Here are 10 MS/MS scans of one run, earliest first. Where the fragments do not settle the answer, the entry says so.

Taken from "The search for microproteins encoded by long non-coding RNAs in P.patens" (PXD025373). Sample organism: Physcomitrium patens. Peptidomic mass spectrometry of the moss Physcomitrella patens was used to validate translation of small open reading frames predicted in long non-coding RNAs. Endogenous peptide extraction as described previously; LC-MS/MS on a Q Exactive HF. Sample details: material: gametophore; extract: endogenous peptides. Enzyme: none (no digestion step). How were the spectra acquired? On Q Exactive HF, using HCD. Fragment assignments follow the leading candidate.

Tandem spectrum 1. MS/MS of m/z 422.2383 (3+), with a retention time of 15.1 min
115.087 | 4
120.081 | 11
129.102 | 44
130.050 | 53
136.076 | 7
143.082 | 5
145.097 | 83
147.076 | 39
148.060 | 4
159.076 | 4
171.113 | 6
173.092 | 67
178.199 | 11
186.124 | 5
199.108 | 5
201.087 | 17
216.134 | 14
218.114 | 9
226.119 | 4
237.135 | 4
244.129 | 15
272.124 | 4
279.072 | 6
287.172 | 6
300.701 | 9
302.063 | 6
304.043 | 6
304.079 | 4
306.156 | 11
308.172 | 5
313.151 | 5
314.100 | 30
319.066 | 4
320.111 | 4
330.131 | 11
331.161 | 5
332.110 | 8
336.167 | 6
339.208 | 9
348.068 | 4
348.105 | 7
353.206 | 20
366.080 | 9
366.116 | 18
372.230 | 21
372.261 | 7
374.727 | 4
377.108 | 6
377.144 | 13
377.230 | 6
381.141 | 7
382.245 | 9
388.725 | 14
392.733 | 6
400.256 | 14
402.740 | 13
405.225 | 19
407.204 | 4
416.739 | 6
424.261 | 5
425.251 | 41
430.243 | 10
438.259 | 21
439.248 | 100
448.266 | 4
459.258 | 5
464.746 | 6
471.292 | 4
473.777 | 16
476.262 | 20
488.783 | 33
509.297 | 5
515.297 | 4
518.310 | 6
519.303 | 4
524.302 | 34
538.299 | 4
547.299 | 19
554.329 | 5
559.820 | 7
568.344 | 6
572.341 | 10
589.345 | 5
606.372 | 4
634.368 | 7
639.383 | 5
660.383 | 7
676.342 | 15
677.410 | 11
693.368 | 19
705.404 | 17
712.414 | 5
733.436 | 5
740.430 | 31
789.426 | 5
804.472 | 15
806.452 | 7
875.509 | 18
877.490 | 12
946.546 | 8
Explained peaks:
147.076	y1 +Q
218.114	y2 +A
693.368	y7
806.452	y8 +L
173.092	b2 +TA
244.129	b3 +A
331.161	b4 +S
459.258	b5 +K
572.341	b6 +L
740.430	b8 +PA
877.490	b9 +H
439.248	b9 2+
488.783	b10 2+ +V
524.302	b11 2+ +A
559.820	b12 2+ +A
130.050	y1-NH3
201.087	y2-NH3
272.124	y3-NH3
676.342	y7-NH3
789.426	y8-NH3
538.299	y11-NH3 2+
226.119	b3-H2O
313.151	b4-H2O
554.329	b6-H2O
430.243	b9-H2O 2+
515.297	b11-H2O 2+
145.097	a2
216.134	a3
115.087	int AA-CO
143.082	int AA
159.076	int AS
171.113	int VA
237.135	int HV
287.172	int ASK
306.156	int PAH
308.172	int AHV
400.256	int ASKL
405.225	int PAHV
476.262	int PAHVA
547.299	int PAHVAA
Ranked matches:
1. TAASKLPAHVAAQ (0.99)
Backbone bonds with an ion: 10 of 12; Stretches of unproven order: T1-A2, P7-A8

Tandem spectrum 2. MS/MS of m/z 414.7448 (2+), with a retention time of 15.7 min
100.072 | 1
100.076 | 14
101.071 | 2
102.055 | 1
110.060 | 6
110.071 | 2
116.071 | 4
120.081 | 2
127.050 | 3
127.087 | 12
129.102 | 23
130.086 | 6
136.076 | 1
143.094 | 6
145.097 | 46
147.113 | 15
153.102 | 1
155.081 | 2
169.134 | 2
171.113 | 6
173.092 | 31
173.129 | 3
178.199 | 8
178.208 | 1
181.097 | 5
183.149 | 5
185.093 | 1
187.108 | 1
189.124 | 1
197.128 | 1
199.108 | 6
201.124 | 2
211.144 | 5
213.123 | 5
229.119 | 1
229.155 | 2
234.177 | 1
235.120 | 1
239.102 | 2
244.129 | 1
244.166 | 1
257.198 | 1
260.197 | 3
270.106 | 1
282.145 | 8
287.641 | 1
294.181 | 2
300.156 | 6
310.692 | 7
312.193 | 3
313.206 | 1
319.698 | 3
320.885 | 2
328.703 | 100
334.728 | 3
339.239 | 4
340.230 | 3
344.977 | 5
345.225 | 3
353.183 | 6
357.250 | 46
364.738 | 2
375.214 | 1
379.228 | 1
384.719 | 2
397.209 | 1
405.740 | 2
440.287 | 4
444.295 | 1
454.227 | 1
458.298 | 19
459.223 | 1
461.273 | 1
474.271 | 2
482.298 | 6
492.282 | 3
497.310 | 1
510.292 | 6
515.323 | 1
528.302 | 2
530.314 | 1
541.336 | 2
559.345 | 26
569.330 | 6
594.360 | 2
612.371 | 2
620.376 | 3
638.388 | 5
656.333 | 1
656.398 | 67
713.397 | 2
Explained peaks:
147.113	y1 +K
260.197	y2 +L
357.250	y3 +P
458.298	y4 +T
559.345	y5 +T
656.398	y6 +P
328.703	y6 2+
379.228	y7 2+ +T
173.092	b2 +AT
129.102	y1-H2O
130.086	y1-NH3
339.239	y3-H2O
440.287	y4-H2O
541.336	y5-H2O
638.388	y6-H2O
319.698	y6-H2O 2+
155.081	b2-H2O
353.183	b4-H2O
454.227	b5-H2O
145.097	a2
405.740	precursor-H2O 2+
171.113	int TP-CO
181.097	int TP-H2O
183.149	int PL-CO
199.108	int TP
211.144	int PL
282.145	int TPT-H2O
294.181	int TPL-H2O
300.156	int TPT
312.193	int TPL
397.209	int PTTP
510.292	int PTTPL
Ranked matches:
1. ATPTTPLK (0.98)
Backbone bonds with an ion: 7 of 7; Source protein: ADP,ATP carrier protein (LOC112282544, A0A2K1KJV1); Species: Physcomitrium patens; Stretches of unproven order: none
Likely co-fragmented peptide: ASGKDAPGDVGLR (3+, m/z 414.89): y3 345.225, y4 444.295, b5 459.223, y7 713.397

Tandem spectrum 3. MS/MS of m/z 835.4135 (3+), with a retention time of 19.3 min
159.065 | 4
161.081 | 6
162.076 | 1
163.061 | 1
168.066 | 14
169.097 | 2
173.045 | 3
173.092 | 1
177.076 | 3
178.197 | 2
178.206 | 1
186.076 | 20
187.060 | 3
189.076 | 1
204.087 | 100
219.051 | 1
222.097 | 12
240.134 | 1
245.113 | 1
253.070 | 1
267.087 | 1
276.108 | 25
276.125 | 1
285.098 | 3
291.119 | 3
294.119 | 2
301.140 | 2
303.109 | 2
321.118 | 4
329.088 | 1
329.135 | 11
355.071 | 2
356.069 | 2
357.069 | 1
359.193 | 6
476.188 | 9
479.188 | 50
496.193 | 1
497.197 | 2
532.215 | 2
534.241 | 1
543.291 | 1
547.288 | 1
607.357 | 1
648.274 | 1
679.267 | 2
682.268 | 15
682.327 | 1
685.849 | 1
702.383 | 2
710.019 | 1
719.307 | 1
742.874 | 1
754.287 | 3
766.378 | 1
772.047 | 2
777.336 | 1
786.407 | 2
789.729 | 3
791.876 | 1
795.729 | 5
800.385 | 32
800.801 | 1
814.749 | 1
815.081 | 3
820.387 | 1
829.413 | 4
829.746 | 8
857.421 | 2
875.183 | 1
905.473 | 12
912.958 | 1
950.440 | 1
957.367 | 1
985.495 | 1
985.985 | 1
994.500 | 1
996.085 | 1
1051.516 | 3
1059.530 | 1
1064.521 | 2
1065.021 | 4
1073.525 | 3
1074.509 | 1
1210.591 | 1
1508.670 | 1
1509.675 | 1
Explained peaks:
359.193	y4
905.473	y9
685.849	b13 2+
742.874	b14 2+ +N
800.385	b15 2+ +D
912.958	b17 2+ +PK
994.500	b18 2+ +Y
1073.525	b20 2+ +GT
173.092	y2-H2O
791.876	b15-NH3 2+
985.985	b18-NH3 2+
1064.521	b20-H2O 2+
1065.021	b20-NH3 2+
829.413	precursor-H2O 3+
829.746	precursor-NH3 3+
Ranked matches:
1. REGYANAPGQRAVNDPKYGTPAAT (0.90)
Backbone bonds with an ion: 6 of 23; Source protein: Uncharacterized protein (LOC112281375, A9SPV7); Species: Physcomitrium patens; Stretches of unproven order: R1-V13, P16-K17, G19-T20, P21-T24

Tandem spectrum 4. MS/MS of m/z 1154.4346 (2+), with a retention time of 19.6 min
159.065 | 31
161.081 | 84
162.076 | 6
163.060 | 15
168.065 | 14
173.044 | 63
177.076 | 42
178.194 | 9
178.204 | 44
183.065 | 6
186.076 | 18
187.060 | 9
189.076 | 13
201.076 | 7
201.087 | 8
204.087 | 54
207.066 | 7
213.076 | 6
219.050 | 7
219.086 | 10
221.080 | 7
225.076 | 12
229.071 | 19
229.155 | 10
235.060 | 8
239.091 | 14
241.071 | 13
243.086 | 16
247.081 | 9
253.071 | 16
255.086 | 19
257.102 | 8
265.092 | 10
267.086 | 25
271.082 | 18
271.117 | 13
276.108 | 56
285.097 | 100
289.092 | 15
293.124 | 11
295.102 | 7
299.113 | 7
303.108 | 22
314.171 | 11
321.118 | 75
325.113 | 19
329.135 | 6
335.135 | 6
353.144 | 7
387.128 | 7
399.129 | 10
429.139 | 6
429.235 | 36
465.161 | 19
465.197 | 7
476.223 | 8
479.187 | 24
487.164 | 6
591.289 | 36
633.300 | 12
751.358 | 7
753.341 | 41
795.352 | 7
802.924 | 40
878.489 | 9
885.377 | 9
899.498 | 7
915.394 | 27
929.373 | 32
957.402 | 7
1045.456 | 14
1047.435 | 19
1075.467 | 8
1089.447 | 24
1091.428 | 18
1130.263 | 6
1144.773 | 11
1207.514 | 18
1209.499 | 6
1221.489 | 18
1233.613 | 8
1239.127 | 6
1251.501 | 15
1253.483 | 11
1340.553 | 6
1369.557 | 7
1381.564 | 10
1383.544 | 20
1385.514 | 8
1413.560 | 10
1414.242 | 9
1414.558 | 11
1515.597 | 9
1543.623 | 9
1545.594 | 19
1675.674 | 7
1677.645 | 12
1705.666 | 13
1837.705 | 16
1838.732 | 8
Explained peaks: nothing assigned
Ranked matches: no confident match

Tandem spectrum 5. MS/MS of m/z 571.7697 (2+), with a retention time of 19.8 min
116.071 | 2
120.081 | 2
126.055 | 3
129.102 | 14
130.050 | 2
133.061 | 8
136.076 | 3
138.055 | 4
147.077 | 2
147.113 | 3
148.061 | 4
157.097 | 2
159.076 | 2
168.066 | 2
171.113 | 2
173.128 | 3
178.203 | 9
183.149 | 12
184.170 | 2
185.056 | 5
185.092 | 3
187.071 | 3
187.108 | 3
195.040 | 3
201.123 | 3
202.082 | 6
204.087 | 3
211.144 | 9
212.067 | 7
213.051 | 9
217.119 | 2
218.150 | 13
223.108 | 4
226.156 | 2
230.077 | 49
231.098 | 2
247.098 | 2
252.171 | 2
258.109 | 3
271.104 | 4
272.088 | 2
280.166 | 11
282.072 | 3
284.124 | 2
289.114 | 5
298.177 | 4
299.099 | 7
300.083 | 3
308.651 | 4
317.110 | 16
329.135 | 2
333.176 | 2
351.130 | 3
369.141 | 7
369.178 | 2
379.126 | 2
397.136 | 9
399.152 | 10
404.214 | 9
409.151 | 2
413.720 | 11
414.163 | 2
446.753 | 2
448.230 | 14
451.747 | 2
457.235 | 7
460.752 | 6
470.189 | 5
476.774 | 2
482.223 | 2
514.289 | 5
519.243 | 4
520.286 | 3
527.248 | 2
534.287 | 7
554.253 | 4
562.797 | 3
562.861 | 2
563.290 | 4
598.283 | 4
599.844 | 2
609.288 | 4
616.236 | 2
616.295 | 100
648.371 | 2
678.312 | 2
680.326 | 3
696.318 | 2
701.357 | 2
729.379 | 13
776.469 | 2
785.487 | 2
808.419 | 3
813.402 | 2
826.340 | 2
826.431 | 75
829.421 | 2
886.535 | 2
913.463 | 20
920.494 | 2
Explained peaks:
147.113	y1 +K
218.150	y2 +A
333.176	y3 +D
404.214	y4 +A
519.243	y5 +D
616.295	y6 +P
308.651	y6 2+
729.379	y7 +L
826.431	y8 +P
413.720	y8 2+
913.463	y9 +S
457.235	y9 2+
230.077	b2 +DN
317.110	b3 +S
414.163	b4 +P
527.248	b5 +L
129.102	y1-H2O
201.123	y2-NH3
598.283	y6-H2O
808.419	y8-H2O
448.230	y9-H2O 2+
212.067	b2-H2O
213.051	b2-NH3
299.099	b3-H2O
300.083	b3-NH3
397.136	b4-NH3
202.082	a2
289.114	a3
157.097	int SP-CO
159.076	int DA-CO
183.149	int PL-CO
185.092	int SP
187.071	int DA
211.144	int PL
258.109	int ADA
280.166	int SPL-H2O
284.124	int PDA
298.177	int SPL
399.152	int PDAD
470.189	int PDADA
609.288	int PLPDAD
Ranked matches:
1. DNSPLPDADAK (0.99)
Backbone bonds with an ion: 9 of 10; Source protein: Uncharacterized protein (LOC112291799, A0A2K1JIX3); Species: Physcomitrium patens; Stretches of unproven order: D1-N2

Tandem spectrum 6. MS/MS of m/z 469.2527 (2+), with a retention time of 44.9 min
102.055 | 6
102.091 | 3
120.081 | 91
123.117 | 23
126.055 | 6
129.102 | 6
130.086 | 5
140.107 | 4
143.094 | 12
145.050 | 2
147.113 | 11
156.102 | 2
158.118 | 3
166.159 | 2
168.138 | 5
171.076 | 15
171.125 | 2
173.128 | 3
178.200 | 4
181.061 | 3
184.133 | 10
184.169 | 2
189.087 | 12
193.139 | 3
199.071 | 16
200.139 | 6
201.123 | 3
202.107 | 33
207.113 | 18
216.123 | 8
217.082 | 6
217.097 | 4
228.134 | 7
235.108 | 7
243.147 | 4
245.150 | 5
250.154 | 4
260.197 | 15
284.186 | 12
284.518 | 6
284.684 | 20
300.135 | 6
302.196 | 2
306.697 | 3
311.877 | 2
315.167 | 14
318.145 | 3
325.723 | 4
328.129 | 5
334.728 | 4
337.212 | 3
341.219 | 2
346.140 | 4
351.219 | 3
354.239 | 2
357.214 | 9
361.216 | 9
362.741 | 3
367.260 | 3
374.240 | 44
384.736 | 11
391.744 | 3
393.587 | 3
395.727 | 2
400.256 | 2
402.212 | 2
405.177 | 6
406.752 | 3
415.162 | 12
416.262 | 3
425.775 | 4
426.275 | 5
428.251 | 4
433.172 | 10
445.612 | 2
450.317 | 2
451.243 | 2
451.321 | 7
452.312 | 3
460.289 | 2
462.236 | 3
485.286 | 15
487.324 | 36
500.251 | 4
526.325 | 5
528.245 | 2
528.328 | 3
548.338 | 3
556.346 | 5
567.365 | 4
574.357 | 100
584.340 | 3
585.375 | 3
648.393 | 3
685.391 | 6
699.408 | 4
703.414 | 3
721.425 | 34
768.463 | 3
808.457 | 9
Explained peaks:
147.113	y1 +K
260.197	y2 +L
374.240	y3 +N
487.324	y4 +I
574.357	y5 +S
721.425	y6 +F
361.216	y6 2+
808.457	y7 +S
217.082	b2 +ES
129.102	y1-H2O
130.086	y1-NH3
357.214	y3-NH3
556.346	y5-H2O
703.414	y6-H2O
395.727	y7-H2O 2+
199.071	b2-H2O
346.140	b3-H2O
433.172	b4-H2O
102.055	a1
189.087	a2
173.128	int SI-CO
200.139	int IN-CO
201.123	int SI
207.113	int SF-CO
217.097	int SF-H2O
228.134	int IN
235.108	int SF
315.167	int SIN
341.219	int INL
428.251	int SINL
462.236	int FSIN
120.081	F immonium
Ranked matches:
1. ESFSINLK (0.99)
Backbone bonds with an ion: 7 of 7; Source protein: Plastocyanin (LOC112274486, A9RT82); Species: Physcomitrium patens; Stretches of unproven order: none

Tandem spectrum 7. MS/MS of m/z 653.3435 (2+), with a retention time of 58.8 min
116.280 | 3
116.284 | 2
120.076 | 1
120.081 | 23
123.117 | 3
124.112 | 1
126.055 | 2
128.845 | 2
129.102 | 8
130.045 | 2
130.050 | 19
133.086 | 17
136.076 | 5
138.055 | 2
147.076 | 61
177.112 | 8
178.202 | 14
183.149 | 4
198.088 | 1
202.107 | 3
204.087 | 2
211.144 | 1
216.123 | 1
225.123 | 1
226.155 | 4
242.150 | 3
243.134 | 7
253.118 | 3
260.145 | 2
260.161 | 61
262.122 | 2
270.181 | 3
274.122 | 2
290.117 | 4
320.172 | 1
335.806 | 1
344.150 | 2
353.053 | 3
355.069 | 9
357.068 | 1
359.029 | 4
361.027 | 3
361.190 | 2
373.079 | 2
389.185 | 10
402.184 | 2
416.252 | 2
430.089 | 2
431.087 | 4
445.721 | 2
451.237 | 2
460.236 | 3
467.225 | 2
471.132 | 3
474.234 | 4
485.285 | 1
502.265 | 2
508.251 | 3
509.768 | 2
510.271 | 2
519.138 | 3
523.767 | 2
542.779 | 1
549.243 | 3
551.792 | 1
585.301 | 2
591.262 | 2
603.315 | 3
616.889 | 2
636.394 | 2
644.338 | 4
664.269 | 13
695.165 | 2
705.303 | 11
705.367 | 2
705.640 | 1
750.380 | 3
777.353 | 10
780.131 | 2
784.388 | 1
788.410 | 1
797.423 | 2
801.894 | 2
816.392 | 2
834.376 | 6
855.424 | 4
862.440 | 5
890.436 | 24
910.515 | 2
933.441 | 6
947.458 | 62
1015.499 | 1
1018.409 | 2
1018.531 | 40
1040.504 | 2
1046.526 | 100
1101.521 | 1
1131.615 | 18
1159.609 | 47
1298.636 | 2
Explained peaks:
147.076	y1 +Q
260.161	y2 +L
416.252	y4 +GV
320.172	b2 +YR
549.243	b4 +ND
664.269	b5 +D
777.353	b6 +L
890.436	b7 +L
445.721	b7 2+
947.458	b8 +G
474.234	b8 2+
1046.526	b9 +V
523.767	b9 2+
1159.609	b10 +L
130.050	y1-NH3
242.150	y2-H2O
243.134	y2-NH3
862.440	a7
1018.531	a9
1131.615	a10
644.338	precursor-H2O 2+
270.181	int LGV
136.076	Y immonium
Ranked matches:
1. YRNDDLLGVLQ (0.98)
Backbone bonds with an ion: 8 of 10; Source protein: Protein groES (LOC112290075, A9T2E1); Species: Physcomitrium patens; Stretches of unproven order: Y1-R2, N3-D4

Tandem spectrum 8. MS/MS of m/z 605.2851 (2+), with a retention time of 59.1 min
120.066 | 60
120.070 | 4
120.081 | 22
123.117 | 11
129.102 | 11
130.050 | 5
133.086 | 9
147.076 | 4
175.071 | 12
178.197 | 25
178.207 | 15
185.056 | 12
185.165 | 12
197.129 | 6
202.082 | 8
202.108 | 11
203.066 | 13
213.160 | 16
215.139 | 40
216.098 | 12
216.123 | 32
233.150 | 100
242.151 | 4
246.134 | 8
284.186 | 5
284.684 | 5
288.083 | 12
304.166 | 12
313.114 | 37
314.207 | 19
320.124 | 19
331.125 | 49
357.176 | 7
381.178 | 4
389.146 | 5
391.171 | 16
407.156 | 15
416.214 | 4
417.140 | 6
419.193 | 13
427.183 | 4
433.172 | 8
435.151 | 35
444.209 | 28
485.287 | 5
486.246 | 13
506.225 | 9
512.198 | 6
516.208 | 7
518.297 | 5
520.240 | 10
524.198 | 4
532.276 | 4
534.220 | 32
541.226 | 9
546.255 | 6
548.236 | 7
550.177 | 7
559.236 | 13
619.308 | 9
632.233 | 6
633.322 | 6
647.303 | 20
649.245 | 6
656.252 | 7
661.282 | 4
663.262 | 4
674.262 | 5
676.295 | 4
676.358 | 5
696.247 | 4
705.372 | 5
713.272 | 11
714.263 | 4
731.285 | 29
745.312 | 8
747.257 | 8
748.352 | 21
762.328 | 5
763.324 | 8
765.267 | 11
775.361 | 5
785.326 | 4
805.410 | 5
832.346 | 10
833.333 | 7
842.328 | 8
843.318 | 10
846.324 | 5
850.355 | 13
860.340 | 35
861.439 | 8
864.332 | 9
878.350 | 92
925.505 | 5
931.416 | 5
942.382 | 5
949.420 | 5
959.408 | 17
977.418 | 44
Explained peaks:
120.066	y1 +T
233.150	y2 +L
203.066	b2 +DS
331.125	b3 +Q
444.209	b4 +I
559.236	b5 +D
674.262	b6 +D
731.285	b7 +G
878.350	b8 +F
977.418	b9 +V
215.139	y2-H2O
314.207	y3-H2O
518.297	y5-H2O
633.322	y6-H2O
748.352	y7-H2O
861.439	y8-H2O
185.056	b2-H2O
313.114	b3-H2O
427.183	b4-NH3
541.226	b5-H2O
656.252	b6-H2O
713.272	b7-H2O
714.263	b7-NH3
860.340	b8-H2O
959.408	b9-H2O
175.071	a2
416.214	a4
850.355	a8
949.420	a9
185.165	int VL-CO
213.160	int VL
216.098	int SQ
242.151	int QI
288.083	int DDG
304.166	int GFV
320.124	int DGF
357.176	int QID
419.193	int DGFV
435.151	int DDGF
120.081	F immonium
Ranked matches:
1. DSQIDDGFVLT (0.99)
Backbone bonds with an ion: 9 of 10; Stretches of unproven order: D1-S2

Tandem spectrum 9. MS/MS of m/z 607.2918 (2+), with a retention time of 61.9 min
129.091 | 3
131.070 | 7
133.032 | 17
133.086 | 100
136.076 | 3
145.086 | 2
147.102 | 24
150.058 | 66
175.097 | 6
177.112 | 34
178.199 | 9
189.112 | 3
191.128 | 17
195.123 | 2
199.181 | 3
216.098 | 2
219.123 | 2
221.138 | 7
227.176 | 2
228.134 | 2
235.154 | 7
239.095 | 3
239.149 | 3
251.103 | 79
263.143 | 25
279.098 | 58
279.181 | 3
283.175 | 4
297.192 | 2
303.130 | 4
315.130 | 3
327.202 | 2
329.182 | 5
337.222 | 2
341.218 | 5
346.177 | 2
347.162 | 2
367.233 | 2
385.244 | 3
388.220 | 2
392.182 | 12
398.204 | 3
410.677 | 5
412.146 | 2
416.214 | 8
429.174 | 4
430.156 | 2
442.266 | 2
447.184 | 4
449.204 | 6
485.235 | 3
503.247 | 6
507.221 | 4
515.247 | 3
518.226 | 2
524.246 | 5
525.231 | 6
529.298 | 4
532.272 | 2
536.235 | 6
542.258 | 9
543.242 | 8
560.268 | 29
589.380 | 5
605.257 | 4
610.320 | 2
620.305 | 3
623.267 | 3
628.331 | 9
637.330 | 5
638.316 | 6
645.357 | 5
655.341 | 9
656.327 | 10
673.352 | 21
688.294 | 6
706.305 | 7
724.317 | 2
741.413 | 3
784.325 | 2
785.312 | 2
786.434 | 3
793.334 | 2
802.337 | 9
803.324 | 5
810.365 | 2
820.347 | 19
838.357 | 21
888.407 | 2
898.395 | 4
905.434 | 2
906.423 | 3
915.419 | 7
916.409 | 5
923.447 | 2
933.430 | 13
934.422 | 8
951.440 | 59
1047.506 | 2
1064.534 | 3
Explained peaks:
150.058	y1 +M
263.143	y2 +I
279.098	b2 +DY
392.182	b3 +I
449.204	b4 +G
536.235	b5 +S
623.267	b6 +S
724.317	b7 +T
838.357	b8 +N
951.440	b9 +L
1064.534	b10 +I
518.226	b5-H2O
605.257	b6-H2O
706.305	b7-H2O
820.347	b8-H2O
933.430	b9-H2O
934.422	b9-NH3
1047.506	b10-NH3
251.103	a2
810.365	a8
923.447	a9
199.181	int LI-CO
216.098	int TN
227.176	int LI
228.134	int NL
303.130	int STN
329.182	int TNL
341.218	int NLI
416.214	int STNL
442.266	int TNLI
136.076	Y immonium
Ranked matches:
1. DYIGSSTNLIM (0.99)
Backbone bonds with an ion: 9 of 10; Stretches of unproven order: D1-Y2

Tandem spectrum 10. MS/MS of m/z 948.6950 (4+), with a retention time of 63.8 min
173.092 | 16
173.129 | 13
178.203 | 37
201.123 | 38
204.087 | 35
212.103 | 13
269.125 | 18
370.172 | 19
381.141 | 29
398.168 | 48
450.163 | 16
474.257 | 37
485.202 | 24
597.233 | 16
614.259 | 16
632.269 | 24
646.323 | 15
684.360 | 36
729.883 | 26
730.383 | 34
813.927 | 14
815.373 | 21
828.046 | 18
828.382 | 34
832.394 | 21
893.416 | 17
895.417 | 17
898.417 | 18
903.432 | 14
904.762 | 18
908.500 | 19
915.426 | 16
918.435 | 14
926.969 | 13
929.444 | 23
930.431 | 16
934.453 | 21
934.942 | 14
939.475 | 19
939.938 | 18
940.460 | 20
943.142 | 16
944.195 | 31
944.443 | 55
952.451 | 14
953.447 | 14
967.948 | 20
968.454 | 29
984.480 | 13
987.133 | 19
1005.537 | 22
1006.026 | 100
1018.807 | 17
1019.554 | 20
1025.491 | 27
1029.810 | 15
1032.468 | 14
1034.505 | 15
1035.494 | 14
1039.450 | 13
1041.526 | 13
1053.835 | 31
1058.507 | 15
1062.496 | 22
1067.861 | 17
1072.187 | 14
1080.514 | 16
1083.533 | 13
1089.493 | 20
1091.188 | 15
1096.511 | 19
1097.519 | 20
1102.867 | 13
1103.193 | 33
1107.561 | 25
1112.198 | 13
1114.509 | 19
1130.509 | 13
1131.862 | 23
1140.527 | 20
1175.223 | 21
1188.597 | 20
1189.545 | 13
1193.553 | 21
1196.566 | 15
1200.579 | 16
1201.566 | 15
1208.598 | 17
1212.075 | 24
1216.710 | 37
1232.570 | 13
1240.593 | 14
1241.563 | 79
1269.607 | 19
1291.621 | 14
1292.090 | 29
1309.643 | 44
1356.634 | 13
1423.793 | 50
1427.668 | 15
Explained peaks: nothing assigned
Ranked matches: unknown